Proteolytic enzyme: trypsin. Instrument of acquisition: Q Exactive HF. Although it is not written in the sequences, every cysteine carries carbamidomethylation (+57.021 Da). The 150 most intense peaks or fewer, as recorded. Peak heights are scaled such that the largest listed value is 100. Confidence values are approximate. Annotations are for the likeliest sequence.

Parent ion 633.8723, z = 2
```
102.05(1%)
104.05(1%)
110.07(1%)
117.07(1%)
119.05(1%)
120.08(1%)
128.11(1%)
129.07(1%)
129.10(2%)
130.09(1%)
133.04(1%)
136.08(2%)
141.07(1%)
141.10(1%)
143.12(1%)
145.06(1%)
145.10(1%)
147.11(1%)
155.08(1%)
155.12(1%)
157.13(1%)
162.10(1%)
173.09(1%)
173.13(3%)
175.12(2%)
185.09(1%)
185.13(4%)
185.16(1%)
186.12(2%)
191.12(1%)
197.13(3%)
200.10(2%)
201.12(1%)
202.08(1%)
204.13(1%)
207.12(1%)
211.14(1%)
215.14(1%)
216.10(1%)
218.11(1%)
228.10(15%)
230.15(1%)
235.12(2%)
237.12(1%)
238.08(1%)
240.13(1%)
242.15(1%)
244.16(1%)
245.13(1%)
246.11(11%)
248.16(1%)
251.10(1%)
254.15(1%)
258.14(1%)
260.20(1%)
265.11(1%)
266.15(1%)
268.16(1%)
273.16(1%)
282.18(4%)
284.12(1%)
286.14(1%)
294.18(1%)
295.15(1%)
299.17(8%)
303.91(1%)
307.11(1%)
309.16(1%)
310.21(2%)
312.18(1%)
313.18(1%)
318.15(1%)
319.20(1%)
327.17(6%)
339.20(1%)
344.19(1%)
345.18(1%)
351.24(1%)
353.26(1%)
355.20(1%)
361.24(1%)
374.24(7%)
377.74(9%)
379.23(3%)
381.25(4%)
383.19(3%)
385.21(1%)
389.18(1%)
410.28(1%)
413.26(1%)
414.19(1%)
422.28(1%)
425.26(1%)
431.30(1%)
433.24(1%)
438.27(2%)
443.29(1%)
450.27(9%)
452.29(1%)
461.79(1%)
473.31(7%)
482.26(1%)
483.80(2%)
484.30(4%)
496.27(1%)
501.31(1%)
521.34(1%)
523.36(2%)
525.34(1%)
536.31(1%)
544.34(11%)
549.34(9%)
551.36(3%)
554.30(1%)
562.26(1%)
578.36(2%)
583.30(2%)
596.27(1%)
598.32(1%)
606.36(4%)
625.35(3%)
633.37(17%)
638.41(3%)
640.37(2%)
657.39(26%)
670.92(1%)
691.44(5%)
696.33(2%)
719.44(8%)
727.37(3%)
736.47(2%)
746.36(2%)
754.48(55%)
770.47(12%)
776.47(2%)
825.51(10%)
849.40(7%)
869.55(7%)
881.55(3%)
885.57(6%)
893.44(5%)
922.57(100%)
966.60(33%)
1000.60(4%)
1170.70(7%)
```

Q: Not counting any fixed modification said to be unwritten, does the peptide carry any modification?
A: No modifications to list.

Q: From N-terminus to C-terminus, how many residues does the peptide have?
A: 14 residues long.

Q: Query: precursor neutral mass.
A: Using (m/z − 1.00728) × 2, the mass is 1265.730 Da.

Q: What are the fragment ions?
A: 147.11 y1 | 204.13 y2 | 374.24 y4 | 473.31 y5 | 544.34 y6 | 754.48 y8 | 377.74 y8++ | 825.51 y9 | 413.26 y9++ | 922.57 y10 | 461.79 y10++ | 145.06 b2 | 246.11 b3 | 345.18 b4 | 129.10 y1-H2O | 130.09 y1-NH3 | 186.12 y2-H2O | 228.10 b3-H2O | 327.17 b4-H2O | 117.07 a2 | 218.11 a3 | 157.13 int(LA-CO) | 173.13 int(TV-CO) | 185.13 int(LA) | 197.13 int(VP) | 201.12 int(TV) | 211.14 int(PL) | 240.13 int(GTV-H2O) | 258.14 int(GTV) | 266.15 int(PAP) | 268.16 int(VPA) | 282.18 int(APL) | 355.20 int(GTVP) | 379.23 int(PAPL) | 381.25 int(PLAV) | 438.27 int(PLAVG) | 450.27 int(PAPLA) | 549.34 int(PAPLAV) | 551.36 int(PLAVGL)

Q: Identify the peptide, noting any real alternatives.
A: SGTVPAPLAVGLGK (confidence 0.99)

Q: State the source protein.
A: cysteine desulfurase (PPAR00522_LOCUS11277, A0A6U0VN47, Polytomella parva), residues 294 to 307.

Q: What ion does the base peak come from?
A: At m/z 922.57 the ion is y10, which denotes the last 10 residues (PAPLAVGLGK), charge 1+.

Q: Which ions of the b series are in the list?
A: b2, b3 and b4.

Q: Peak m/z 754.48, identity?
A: m/z: 754.48 | Ion: y8 | Description: the last 8 residues (PLAVGLGK), charge 1+